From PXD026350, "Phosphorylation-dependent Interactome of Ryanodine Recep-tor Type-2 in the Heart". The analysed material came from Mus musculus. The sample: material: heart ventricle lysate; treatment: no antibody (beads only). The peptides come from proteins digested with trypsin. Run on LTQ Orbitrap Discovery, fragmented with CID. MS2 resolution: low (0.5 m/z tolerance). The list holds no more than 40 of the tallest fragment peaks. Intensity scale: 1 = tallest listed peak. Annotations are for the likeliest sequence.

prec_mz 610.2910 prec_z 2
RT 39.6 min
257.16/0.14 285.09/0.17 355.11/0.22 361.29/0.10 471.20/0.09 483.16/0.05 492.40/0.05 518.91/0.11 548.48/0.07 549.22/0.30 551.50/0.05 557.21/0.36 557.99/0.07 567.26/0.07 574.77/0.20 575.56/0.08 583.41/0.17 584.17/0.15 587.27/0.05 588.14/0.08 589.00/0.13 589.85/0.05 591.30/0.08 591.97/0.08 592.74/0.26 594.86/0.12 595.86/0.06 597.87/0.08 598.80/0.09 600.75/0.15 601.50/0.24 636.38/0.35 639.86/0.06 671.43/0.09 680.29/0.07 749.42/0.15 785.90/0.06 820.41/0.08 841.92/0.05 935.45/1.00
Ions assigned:
mz,ion
361.29,y3
492.40,y4
549.22,y5
636.38,y6
749.42,y7
820.41,y8
935.45,y9
285.09,b2
471.20,b4
671.43,b6
567.26,b5-NH3
257.16,a2
601.50,precursor-H2O++
Top hit: (cam)-NIDALSGMEGR [65%]
Measured neutral mass: 1218.567 Da